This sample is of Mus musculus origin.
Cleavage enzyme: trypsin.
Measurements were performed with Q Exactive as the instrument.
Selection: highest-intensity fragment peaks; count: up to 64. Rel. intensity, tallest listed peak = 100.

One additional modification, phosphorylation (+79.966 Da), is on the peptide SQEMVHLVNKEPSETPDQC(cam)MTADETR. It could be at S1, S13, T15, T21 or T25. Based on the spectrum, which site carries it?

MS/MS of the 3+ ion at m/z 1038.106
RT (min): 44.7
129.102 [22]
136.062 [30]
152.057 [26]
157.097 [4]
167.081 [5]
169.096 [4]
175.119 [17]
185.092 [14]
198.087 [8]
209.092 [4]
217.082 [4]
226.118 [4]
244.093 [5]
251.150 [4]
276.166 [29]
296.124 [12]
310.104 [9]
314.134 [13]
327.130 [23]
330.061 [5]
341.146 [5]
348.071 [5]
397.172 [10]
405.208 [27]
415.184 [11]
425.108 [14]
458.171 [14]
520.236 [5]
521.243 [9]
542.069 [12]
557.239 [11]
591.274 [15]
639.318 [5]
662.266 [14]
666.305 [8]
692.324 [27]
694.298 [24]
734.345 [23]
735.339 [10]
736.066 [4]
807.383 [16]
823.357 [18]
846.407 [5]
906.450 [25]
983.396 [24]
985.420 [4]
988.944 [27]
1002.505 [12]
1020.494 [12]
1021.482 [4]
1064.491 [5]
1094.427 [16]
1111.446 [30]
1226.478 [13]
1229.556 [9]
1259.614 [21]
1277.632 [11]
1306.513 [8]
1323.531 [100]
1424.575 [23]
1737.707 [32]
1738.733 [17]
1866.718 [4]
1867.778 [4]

S1 is the site: S(ph)QEMVHLVNKEPSETPDQC(cam)MTADETR. A modification at S1 accounts for b3 at 425.108, y21++ at 1229.556 and y15 at 1737.707, whereas one at S13 does not. The observation of b3 at 425.108, y12 at 1424.575 and y15 at 1737.707 is consistent with S1 and inconsistent with T15. Ion evidence (y9 at 1111.446, y11 at 1323.531 and y15 at 1737.707) fits S1, not T21.

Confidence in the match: 99%
Peak labels: 175.119 [y1] | 276.166 [y2] | 405.208 [y3] | 520.236 [y4] | 591.274 [y5] | 692.324 [y6] | 823.357 [y7] | 983.396 [y8] | 1111.446 [y9] | 1226.478 [y10] | 1323.531 [y11] | 662.266 [y11++] | 1424.575 [y12] | 1737.707 [y15] | 1229.556 [y21++] | 425.108 [b3] | 1094.427 [y9-NH3] | 1306.513 [y11-NH3] | 198.087 [b2-H3PO4] | 327.130 [b3-H3PO4] | 458.171 [b4-H3PO4] | 557.239 [b5-H3PO4] | 694.298 [b6-H3PO4] | 807.383 [b7-H3PO4] | 906.450 [b8-H3PO4] | 1020.494 [b9-H3PO4] | 1277.632 [b11-H3PO4] | 639.318 [b11-H3PO4++] | 846.407 [b15-H3PO4++] | 157.097 [int. PS-CO] | 167.081 [int. PS-H2O] | 185.092 [int. PS] | 217.082 [int. SE] | 244.093 [int. DQ] | 251.150 [int. HL] | 296.124 [int. EPS-H2O] | 314.134 [int. EPS] | 341.146 [int. PDQ] | 415.184 [int. PSET]